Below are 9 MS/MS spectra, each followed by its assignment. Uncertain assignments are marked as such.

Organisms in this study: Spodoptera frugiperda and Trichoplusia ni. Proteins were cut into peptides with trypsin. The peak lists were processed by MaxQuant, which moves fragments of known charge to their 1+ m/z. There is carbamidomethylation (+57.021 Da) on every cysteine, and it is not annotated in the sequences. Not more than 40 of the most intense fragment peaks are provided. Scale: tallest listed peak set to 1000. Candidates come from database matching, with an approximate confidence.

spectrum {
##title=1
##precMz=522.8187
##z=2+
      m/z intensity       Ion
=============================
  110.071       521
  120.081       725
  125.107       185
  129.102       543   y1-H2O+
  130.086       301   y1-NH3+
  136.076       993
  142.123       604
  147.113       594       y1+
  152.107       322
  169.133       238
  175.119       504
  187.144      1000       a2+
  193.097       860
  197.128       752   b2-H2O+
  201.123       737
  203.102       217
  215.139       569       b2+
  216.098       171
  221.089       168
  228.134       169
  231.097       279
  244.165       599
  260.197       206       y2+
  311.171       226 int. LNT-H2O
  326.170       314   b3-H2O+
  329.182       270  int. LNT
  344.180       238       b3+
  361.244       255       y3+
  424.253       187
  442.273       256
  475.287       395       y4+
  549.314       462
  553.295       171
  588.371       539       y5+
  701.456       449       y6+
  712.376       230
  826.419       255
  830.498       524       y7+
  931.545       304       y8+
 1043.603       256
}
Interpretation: LTEILNTIK
Probability correct: 99%

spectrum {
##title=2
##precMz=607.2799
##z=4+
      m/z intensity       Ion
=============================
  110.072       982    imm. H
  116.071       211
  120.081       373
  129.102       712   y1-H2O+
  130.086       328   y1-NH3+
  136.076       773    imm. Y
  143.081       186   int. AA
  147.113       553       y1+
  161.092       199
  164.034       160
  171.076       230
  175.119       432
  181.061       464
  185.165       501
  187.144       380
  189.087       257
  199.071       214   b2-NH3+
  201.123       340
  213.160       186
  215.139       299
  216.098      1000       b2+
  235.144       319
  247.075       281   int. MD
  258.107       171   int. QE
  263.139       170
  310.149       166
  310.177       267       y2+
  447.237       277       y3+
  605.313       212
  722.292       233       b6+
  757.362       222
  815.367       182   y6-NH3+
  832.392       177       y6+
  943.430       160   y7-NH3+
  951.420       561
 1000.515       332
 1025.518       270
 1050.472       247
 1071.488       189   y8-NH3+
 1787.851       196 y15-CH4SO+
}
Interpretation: SQMDIM(+15.99)SHLHAAQQQEQHYK
Probability correct: 55%
Close rivals: SQM(+15.99)DIMSHLHAAQQQEQHYK, probability 35%

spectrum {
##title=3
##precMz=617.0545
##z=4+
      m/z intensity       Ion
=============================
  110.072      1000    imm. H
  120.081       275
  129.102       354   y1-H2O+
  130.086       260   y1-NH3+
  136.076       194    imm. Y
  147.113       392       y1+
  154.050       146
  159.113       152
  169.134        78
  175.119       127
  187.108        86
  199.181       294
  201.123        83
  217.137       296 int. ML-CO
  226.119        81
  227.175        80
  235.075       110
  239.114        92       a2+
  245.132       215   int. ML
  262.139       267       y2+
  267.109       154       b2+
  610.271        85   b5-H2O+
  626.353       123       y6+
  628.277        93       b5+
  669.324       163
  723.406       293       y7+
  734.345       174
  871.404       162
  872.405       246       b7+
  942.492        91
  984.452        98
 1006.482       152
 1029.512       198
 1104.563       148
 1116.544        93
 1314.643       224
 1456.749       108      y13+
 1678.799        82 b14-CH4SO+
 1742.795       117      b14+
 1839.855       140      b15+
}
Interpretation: HEM(+15.99)LTMLHYDALRDPPPGIDK
Probability correct: 90%

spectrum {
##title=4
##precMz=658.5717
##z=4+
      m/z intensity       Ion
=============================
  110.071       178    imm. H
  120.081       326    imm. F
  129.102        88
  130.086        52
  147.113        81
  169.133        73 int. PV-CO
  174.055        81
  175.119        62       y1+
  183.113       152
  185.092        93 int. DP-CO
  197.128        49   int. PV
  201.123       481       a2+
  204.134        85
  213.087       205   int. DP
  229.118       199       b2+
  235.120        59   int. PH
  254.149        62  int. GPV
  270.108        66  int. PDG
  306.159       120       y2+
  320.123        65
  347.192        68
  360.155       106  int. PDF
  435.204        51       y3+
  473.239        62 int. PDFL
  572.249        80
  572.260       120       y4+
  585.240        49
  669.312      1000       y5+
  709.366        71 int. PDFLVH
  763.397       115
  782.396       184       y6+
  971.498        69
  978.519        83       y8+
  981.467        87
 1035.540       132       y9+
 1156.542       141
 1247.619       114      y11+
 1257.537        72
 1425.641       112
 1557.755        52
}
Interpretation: LDPDFLVHFGNEPDGPVLPHEMR
Probability correct: 90%

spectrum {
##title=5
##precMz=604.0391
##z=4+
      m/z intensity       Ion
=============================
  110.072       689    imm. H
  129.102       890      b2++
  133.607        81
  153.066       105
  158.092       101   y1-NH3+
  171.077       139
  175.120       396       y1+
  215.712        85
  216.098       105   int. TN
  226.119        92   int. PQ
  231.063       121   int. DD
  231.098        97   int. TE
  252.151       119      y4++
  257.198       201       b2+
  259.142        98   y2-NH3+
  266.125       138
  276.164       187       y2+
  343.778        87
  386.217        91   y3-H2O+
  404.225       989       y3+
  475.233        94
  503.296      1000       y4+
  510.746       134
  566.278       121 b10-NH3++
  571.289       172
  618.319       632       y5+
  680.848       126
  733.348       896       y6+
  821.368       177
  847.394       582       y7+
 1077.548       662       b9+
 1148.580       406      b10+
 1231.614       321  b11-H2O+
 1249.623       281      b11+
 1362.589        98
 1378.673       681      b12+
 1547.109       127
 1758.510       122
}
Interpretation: KKPQEHTNNATESTNDDVQTR
Probability correct: 99%

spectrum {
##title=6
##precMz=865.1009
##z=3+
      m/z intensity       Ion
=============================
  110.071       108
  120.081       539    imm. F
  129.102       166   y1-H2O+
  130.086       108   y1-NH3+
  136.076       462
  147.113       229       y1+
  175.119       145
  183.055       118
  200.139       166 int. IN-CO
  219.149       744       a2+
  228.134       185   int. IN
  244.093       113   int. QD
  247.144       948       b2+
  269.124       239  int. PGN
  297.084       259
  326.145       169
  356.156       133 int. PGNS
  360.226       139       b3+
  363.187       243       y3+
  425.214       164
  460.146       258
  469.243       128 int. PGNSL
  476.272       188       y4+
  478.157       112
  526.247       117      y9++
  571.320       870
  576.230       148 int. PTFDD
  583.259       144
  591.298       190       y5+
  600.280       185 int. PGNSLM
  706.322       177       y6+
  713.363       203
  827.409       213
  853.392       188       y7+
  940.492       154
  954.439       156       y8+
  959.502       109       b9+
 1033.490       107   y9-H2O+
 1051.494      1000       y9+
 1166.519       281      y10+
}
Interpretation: VFLPGNSLMINLQDPTFDDLSEK
Probability correct: 99%

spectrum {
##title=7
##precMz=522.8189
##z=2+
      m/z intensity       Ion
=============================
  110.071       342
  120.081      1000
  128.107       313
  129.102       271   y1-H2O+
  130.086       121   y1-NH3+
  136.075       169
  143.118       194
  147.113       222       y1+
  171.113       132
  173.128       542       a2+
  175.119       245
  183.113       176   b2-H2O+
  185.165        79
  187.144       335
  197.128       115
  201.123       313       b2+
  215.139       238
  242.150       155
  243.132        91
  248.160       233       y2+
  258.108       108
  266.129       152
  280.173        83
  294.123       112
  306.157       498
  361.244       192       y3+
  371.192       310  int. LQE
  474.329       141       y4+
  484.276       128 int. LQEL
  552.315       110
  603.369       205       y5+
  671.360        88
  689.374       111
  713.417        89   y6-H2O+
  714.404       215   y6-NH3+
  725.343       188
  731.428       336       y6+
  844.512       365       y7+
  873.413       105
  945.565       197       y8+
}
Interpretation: VTLQELLTK
Probability correct: 99%

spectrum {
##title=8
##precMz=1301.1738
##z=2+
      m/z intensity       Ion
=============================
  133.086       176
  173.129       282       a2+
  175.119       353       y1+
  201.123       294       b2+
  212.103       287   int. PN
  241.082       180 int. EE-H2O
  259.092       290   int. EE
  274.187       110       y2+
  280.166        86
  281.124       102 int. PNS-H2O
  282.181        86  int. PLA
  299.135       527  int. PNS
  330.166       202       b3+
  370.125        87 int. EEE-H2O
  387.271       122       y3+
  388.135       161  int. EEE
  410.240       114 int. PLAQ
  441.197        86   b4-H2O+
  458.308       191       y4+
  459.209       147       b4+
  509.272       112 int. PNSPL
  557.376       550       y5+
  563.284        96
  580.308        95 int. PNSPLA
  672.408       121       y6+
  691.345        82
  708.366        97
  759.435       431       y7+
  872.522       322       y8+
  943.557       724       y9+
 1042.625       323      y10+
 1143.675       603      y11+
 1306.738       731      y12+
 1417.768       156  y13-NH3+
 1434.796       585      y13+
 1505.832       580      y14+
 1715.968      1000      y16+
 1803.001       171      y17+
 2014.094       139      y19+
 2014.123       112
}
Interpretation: SLEEEPNSPLAQYTVALSDVALVR
Probability correct: 99%

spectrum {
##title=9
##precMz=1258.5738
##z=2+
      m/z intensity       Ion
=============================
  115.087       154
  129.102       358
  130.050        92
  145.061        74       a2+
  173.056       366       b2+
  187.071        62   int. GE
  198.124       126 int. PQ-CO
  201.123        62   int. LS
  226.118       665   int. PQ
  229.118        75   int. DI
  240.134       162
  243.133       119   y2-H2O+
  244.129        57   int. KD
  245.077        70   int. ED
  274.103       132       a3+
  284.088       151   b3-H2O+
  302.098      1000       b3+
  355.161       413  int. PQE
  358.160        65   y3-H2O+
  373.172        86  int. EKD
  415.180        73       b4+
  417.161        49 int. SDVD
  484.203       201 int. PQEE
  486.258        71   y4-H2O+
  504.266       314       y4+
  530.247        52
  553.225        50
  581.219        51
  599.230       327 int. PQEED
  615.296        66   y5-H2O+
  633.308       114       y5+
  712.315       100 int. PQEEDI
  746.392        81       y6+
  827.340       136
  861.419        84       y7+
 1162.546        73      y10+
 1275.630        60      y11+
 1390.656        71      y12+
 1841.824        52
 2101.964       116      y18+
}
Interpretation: DGELPQEEDIDLSDVDLEKDEL
Probability correct: 90%